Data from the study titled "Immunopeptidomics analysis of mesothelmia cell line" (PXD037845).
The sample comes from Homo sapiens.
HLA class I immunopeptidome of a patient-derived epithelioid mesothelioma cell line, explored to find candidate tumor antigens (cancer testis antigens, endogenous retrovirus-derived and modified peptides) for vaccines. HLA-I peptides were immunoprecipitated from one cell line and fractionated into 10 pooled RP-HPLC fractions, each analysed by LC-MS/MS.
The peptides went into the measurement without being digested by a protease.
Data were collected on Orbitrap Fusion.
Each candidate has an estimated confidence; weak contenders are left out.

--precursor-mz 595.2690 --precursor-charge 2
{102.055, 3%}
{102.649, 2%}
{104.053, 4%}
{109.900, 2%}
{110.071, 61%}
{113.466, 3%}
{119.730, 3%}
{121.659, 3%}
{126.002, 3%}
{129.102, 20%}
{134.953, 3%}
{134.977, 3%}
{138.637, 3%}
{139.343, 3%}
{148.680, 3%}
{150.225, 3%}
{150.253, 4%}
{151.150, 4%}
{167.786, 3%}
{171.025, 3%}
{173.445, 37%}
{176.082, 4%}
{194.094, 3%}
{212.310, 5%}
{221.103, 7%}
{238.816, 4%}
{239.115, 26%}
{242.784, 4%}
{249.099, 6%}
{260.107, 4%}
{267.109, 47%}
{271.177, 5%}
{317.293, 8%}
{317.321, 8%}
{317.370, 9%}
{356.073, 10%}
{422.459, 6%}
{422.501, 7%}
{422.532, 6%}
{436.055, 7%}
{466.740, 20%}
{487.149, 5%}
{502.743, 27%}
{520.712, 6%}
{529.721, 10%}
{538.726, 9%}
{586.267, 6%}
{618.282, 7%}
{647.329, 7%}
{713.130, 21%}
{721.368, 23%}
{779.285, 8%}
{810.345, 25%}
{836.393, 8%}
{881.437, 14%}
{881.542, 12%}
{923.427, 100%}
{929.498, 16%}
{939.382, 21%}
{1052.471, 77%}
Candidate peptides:
* HESDTMSNRI [99%]
PTMs: none | Elemental formula: C46H76N16O19S | Calculated monoisotopic mass: 1188.5193 Da | Mass error: +3.5 ppm | Explained intensity: 50% | Protein match: E3 ubiquitin-protein ligase UBR3 (UBR3, Q6ZT12) | Location: 434-443
Peaks accounted for:
{102.055, 3%} [immonium E]
{102.649, 2%} [?]
{104.053, 4%} [immonium M]
{109.900, 2%} [?]
{110.071, 61%} [immonium H]
{113.466, 3%} [?]
{119.730, 3%} [?]
{121.659, 3%} [?]
{126.002, 3%} [?]
{129.102, 20%} [?]
{134.953, 3%} [?]
{134.977, 3%} [?]
{138.637, 3%} [?]
{139.343, 3%} [?]
{148.680, 3%} [?]
{150.225, 3%} [?]
{150.253, 4%} [?]
{151.150, 4%} [?]
{167.786, 3%} [?]
{171.025, 3%} [?]
{173.445, 37%} [?]
{176.082, 4%} [?]
{194.094, 3%} [?]
{212.310, 5%} [?]
{221.103, 7%} [?]
{238.816, 4%} [?]
{239.115, 26%} [a2]
{242.784, 4%} [?]
{249.099, 6%} [b2-H2O]
{260.107, 4%} [?]
{267.109, 47%} [b2]
{271.177, 5%} [y2-NH3]
{317.293, 8%} [?]
{317.321, 8%} [?]
{317.370, 9%} [?]
{356.073, 10%} [?]
{422.459, 6%} [?]
{422.501, 7%} [?]
{422.532, 6%} [?]
{436.055, 7%} [?]
{466.740, 20%} [?]
{487.149, 5%} [?]
{502.743, 27%} [?]
{520.712, 6%} [b9-H2O++]
{529.721, 10%} [b9++]
{538.726, 9%} [?]
{586.267, 6%} [p-H2O++]
{618.282, 7%} [?]
{647.329, 7%} [?]
{713.130, 21%} [?]
{721.368, 23%} [y6]
{779.285, 8%} [?]
{810.345, 25%} [?]
{836.393, 8%} [y7]
{881.437, 14%} [?]
{881.542, 12%} [?]
{923.427, 100%} [y8]
{929.498, 16%} [?]
{939.382, 21%} [?]
{1052.471, 77%} [y9]